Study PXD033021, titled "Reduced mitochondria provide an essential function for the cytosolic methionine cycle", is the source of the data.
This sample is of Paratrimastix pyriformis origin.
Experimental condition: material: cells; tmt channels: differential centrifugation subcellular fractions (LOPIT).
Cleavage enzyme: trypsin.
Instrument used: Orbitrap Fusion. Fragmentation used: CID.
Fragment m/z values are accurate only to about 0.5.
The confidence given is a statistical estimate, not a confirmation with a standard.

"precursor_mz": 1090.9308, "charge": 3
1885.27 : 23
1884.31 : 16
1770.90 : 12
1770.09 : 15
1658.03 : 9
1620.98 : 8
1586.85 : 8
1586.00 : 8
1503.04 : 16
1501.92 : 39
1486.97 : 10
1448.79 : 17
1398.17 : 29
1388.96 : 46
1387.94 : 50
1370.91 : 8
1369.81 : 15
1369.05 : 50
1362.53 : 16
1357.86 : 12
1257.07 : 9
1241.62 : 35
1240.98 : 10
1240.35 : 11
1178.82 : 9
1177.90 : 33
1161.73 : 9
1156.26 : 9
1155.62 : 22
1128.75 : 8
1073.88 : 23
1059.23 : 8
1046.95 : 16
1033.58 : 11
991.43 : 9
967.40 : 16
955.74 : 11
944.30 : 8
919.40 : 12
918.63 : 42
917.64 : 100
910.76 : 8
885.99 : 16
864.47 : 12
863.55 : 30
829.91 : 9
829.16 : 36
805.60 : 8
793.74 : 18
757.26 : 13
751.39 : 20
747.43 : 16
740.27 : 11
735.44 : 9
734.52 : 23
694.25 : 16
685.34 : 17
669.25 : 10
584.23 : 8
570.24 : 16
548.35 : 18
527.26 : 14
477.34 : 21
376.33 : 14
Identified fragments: 917.64 b7 | 1387.94 y10 | 1388.96 y10 13C | 918.63 b7 13C | 1501.92 y11 | 829.16 b15 2+ | 1177.90 y20 2+ | 863.55 y5 | 1398.17 b25 2+ | 734.52 y4 | 1155.62 b21 2+ | 477.34 y2 | 751.39 y11 2+ | 793.74 b14 2+ | 548.35 y3 | 1362.53 b24 2+ | 1503.04 y11 13C | 885.99 b16 2+ | 1884.31 b17 | 747.43 b5 | 1770.09 b16 | 376.33 y1 | 864.47 y5 13C | 1770.90 b16 13C | 1357.86 b12 | 1033.58 y7 | 1486.97 b13 | 735.44 y4 13C | 1161.73 y8 | 991.43 b18 2+ | 1128.75 b10 | 1586.85 b14 13C | 584.23 b4 | 1586.00 b14
Putative peptide: (tmt)-VLAAYGLPGGQTEVALNPEQAVEWATK(tmt), 99%
Modified residues: a TMT 6/10/11-plex tag on the N-terminus and a TMT 6/10/11-plex tag on K27
Calculated mass: 3269.7702 Da
Precursor mass error: +0.1 ppm
Share of listed intensity explained: 64%
Cleavages seen: 19 of 26
Protein match: Acetyl-CoA synthetase (PAPYR_1269, A0ABQ8UX06)
Location: 634-660
Organism: Paratrimastix pyriformis